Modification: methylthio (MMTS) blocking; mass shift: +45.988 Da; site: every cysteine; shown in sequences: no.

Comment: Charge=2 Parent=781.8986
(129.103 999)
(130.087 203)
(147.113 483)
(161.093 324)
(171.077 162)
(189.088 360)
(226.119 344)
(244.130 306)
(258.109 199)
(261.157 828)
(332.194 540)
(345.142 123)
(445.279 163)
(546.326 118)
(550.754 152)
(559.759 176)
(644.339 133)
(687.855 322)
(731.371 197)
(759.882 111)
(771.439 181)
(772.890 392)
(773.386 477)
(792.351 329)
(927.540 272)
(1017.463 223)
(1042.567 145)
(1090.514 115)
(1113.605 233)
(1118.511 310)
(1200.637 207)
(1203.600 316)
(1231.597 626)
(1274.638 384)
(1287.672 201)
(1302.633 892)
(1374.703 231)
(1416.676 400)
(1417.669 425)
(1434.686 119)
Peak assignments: 147.113 (y1) | 261.157 (y2) | 332.194 (y3) | 445.279 (y4) | 546.326 (y5) | 771.439 (y7) | 927.540 (y8) | 1042.567 (y9) | 1113.605 (y10) | 1200.637 (y11) | 1287.672 (y12) | 644.339 (y12++) | 1374.703 (y13) | 687.855 (y13++) | 731.371 (y14++) | 189.088 (b2) | 792.351 (b8) | 1017.463 (b10) | 1118.511 (b11) | 559.759 (b11++) | 1231.597 (b12) | 1302.633 (b13) | 1416.676 (b14) | 129.103 (y1-H2O) | 130.087 (y1-NH3) | 244.130 (y2-NH3) | 171.077 (b2-H2O) | 258.109 (b3-H2O) | 345.142 (b4-H2O) | 550.754 (b11-H2O++) | 161.093 (a2) | 1090.514 (a11) | 1203.600 (a12) | 1274.638 (a13) | 772.890 (precursor-H2O++) | 773.386 (precursor-NH3++) | 226.119 (int. PQ) | 1417.669 (b14 iso1)
Proposed sequence: TSSSSADRPQTLANK (very likely)
Modified residues: none; Precursor error: +8.3 ppm

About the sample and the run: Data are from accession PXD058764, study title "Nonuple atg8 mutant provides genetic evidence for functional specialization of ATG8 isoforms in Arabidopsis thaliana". The sample was sourced from Arabidopsis thaliana. Sample conditions: strain: Col-0; material: seedlings, 7-day-old; extract: streptavidin pull-down of biotinylated proteins, on-bead trypsin digest. The digesting enzyme was trypsin. MS instrument: Orbitrap Exploris 480 | fragmentation: HCD.